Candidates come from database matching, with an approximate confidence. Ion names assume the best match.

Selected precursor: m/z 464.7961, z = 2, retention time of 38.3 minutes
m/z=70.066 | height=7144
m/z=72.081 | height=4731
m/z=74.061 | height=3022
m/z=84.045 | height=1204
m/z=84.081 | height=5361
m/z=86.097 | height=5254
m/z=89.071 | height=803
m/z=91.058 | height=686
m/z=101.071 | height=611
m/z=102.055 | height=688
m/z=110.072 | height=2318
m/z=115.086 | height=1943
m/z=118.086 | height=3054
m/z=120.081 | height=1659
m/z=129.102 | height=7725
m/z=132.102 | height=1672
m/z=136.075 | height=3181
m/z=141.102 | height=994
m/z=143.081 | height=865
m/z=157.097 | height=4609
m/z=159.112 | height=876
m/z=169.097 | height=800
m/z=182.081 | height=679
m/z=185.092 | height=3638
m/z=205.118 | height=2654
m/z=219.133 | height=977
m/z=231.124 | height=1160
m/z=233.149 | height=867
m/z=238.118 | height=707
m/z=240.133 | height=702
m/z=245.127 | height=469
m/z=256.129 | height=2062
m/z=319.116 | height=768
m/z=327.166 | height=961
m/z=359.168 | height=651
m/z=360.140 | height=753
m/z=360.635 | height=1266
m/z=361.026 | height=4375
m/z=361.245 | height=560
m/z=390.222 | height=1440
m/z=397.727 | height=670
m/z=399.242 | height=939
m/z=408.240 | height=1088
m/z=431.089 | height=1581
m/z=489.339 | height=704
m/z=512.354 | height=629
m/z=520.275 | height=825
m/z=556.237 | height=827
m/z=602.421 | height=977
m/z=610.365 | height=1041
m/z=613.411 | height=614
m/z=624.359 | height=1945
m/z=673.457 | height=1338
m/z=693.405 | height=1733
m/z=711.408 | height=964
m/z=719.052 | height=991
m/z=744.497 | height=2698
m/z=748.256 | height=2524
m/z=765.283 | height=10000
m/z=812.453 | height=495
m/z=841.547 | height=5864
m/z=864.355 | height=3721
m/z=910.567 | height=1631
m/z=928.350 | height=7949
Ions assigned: 132.102 -> y1; 233.149 -> y2; 361.245 -> y3; 489.339 -> y4; 602.421 -> y5; 673.457 -> y6; 744.497 -> y7; 841.547 -> y8; 185.092 -> b2; 256.129 -> b3; 327.166 -> b4; 238.118 -> b3-H2O; 157.097 -> a2; 240.133 -> int PAA; 70.066 -> imm. P; 74.061 -> imm. T; 84.081 -> imm. K-NH3; 86.097 -> imm. L/I
Best hit: SPAALKKTL (prob. 0.75); or SPAAIKKTI (prob. 0.20)
Leucine and isoleucine cannot be told apart here.

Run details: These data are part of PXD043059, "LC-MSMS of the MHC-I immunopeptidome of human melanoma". The origin of the sample is Homo sapiens. Conditions of this sample: extract: MHC class I immunoprecipitated peptides. The analysis was done without digesting the sample with a protease. Spectrometer: orbitrap.